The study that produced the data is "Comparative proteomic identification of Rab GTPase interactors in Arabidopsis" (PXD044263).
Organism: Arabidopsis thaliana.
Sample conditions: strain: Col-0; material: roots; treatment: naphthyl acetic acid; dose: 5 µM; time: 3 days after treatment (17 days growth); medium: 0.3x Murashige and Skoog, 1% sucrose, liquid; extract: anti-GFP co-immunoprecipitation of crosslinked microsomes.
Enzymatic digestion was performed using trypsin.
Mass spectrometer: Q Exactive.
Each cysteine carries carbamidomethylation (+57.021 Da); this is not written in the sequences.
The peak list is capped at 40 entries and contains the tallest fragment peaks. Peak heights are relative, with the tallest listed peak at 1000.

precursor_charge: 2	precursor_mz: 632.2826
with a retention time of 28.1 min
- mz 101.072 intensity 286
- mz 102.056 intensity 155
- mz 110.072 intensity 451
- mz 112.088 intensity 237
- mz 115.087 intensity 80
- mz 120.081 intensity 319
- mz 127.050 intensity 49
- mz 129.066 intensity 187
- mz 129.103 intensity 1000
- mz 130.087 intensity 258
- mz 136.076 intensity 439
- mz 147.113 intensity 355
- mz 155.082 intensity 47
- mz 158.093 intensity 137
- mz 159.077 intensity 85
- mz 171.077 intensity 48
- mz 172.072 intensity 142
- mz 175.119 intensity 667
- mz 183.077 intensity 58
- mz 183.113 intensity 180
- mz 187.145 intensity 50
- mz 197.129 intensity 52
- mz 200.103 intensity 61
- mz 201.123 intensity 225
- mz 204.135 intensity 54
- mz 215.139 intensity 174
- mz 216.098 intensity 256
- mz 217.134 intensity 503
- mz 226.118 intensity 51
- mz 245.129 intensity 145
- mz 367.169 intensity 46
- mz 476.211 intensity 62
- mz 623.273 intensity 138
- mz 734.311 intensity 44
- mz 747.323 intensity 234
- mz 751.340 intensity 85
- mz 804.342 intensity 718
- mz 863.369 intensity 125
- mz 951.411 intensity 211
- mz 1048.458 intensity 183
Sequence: TNPFGPNCNSR 99%
PTMs: only the fixed ones; Formula: C51H78N18O18S; Precursor error: +3.5 ppm; Share of listed intensity explained: 37%; Source protein: Protein PIN-LIKES 2 (PILS2, Q9C999); Residues: 141-151; Organism: Arabidopsis thaliana; Order taken from the database: T1-N2, P6-S10
Annotated peaks: 112.088 immonium R-NH3, 120.081 immonium F, 158.093 y1-NH3, 175.119 y1, 216.098 b2, 476.211 y8++, 623.273 parent-H2O++, 747.323 y6, 804.342 y7, 951.411 y8, 1048.458 y9